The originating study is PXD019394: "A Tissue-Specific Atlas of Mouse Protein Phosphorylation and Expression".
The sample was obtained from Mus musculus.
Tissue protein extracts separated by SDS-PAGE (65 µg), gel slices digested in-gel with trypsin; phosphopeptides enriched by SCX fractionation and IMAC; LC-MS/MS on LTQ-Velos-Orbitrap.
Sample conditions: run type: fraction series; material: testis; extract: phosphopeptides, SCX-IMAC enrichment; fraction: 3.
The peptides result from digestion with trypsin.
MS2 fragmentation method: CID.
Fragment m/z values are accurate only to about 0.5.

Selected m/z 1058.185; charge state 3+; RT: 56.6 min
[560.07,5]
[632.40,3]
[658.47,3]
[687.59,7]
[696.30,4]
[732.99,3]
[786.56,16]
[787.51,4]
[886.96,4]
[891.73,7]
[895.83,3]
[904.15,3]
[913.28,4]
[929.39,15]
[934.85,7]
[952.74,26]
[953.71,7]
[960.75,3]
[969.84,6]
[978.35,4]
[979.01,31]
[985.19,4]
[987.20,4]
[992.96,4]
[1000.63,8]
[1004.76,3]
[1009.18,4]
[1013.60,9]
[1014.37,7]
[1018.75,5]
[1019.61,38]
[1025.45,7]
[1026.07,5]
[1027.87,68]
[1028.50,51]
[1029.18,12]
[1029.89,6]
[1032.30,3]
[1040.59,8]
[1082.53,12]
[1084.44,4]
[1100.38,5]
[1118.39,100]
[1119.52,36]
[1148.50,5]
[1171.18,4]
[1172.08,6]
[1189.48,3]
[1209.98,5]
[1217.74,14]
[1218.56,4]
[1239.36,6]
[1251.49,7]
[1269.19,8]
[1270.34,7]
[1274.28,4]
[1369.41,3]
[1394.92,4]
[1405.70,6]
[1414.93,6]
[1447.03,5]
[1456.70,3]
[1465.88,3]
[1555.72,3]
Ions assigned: 696.30 = y6; 1118.39 = y10; 1217.74 = y11 +V; 952.74 = y18++; 978.35 = b18++; 1027.87 = b19++ +V; 1189.48 = b22++ +PII; 1100.38 = y10-H2O; 1082.53 = y21-H3PO4++; 929.39 = b18-H3PO4++ or b9-H3PO4; 1119.52 = y10 iso1; 1218.56 = y11 iso1
Peptide candidates:
#1 S[+79.9663]VSEINSDDELPGKGYALVPIIVS[+79.9663]PSTPK	30%
#2 SVS[+79.9663]EINSDDELPGKGYALVPIIVS[+79.9663]PSTPK	15%
#3 S[+79.9663]VSEINSDDELPGKGYALVPIIVSPST[+79.9663]PK	15%
#4 S[+79.9663]VSEINSDDELPGKGYALVPIIVSPS[+79.9663]TPK	10%
#5 something unlisted	30%